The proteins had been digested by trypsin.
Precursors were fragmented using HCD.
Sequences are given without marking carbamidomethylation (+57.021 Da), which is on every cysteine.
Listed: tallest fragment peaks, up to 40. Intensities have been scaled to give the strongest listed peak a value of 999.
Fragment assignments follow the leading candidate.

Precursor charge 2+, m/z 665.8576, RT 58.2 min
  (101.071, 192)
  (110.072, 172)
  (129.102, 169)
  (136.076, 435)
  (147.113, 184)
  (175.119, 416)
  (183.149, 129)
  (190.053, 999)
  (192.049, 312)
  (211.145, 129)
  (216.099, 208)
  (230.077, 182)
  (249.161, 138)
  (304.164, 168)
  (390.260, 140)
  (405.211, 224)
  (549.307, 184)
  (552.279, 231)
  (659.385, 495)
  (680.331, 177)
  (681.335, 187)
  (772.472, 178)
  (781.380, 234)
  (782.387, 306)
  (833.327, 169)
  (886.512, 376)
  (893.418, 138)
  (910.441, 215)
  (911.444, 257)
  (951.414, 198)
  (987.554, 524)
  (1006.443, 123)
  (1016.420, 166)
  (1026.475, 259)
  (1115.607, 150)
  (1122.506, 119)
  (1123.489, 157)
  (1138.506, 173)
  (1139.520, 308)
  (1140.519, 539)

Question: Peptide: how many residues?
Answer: 12 residues long.

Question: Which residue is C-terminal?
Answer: It is arginine (R).

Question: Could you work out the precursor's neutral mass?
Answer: That works out to 1329.701 Da: (m/z − 1.00728) × 2.

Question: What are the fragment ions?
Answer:
imm. Q 101.071
y_1 175.119
b_2 216.099
y_10-H2O++ 549.307
y_6 659.385
y_7 772.472
y_8 886.512
y_9 987.554

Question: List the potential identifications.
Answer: TNQTNINSLAVR
Est. probability: 0.99

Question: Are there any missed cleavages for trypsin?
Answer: None.